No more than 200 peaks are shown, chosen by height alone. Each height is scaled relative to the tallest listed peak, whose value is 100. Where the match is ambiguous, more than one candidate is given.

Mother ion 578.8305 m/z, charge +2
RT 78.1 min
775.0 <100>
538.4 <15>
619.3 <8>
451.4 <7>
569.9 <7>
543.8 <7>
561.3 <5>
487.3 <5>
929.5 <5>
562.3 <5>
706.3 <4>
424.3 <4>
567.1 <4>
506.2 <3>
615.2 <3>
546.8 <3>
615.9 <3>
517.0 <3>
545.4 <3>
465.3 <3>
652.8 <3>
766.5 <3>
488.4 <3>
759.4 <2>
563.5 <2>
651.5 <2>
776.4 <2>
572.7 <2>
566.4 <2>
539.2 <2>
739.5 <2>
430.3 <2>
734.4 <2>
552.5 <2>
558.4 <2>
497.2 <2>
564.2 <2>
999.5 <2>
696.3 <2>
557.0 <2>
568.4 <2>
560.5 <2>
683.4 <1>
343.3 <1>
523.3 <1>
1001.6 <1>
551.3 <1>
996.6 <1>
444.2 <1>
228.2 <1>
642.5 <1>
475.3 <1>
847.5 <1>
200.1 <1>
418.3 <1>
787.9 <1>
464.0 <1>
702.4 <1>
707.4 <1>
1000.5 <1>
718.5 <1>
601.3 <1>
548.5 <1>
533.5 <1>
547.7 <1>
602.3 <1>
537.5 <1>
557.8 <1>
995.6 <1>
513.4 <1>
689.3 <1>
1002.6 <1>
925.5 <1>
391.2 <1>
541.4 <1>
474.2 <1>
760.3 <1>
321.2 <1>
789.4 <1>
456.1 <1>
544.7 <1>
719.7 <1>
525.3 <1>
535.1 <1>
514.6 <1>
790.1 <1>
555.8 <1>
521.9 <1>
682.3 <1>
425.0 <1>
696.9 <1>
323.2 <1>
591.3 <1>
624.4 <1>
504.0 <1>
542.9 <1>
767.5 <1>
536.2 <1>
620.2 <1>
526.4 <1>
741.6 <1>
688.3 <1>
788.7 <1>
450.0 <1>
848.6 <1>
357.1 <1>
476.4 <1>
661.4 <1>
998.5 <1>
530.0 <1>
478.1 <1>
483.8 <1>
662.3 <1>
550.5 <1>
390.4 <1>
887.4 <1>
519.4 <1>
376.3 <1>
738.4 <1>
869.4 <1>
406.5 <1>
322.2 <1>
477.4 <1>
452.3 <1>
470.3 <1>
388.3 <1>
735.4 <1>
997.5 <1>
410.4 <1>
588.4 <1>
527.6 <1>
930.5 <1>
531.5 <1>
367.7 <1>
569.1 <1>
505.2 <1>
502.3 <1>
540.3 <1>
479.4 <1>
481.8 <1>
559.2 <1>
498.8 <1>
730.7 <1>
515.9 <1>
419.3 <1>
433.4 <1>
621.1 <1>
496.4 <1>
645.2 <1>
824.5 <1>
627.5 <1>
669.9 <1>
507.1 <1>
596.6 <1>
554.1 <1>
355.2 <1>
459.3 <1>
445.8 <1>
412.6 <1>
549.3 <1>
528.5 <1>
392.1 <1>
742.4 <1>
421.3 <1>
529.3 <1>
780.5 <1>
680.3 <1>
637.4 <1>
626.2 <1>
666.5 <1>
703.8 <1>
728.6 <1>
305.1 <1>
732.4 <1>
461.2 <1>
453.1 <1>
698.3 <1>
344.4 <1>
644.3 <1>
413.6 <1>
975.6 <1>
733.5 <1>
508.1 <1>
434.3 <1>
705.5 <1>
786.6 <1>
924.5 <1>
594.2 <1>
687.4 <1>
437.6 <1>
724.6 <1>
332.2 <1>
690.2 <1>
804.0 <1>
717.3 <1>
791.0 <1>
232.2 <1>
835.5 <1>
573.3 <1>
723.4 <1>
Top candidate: NIYDISK[TMTpro] (confidence 95%)
Formula: C46[13C]7H86N10[15N]2O16
Theoretical neutral mass: 1155.6460 Da
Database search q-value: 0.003
Protein match: Metastasis-associated protein MTA1 (MTA1, Q13330)
Protein's organism: Homo sapiens
Precursor neutral mass: 1155.646 Da
Peak annotations: {"451.4": "y1", "452.3": "y1 M+1", "465.3": "y5^2+", "506.2": "b4", "507.1": "b4 M+1", "538.4": "y2", "539.2": "y2 M+1", "569.9": "prec-H2O^2+", "619.3": "b5", "620.2": "b5 M+1", "651.5": "y3", "706.3": "b6", "707.4": "b6 M+1", "766.5": "y4", "767.5": "y4 M+1", "929.5": "y5", "930.5": "y5 M+1"}

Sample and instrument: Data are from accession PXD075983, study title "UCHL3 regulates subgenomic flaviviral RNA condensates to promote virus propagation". Material from Homo sapiens was analysed. Experimental condition: strain: HEK293; material: streptavidin pulldown of cell lysate; extract: biotinylated proteins (BASU proximity labelling, streptavidin enrichment); mixed conditions: ZIKV sfRNA-BoxB or control RNA motif, Zika virus or mock infection. Enzymatic digestion was performed using trypsin. Acquired on Q Exactive HF with CID. MS2 resolution: low (0.5 m/z tolerance).